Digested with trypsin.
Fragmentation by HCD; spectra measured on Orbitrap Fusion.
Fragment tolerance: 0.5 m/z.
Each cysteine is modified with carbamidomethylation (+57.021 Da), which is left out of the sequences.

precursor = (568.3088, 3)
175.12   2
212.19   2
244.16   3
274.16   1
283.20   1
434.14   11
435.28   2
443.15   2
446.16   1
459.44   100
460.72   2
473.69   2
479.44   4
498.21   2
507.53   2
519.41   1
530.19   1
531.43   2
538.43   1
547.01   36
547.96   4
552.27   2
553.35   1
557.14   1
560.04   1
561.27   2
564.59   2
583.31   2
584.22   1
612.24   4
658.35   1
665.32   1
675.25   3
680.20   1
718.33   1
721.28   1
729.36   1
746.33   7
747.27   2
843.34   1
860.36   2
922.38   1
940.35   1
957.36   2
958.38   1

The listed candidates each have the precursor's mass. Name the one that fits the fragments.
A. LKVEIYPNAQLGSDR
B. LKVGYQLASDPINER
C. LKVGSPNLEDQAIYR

Answer: A

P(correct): 99%
Labelled peaks: 175.12 y1 | 434.14 y4 | 547.01 y5 | 675.25 y6 | 860.36 y8 | 561.27 y10^2 | 583.31 b5 | 435.28 y4 M+1 | 547.96 y5 M+1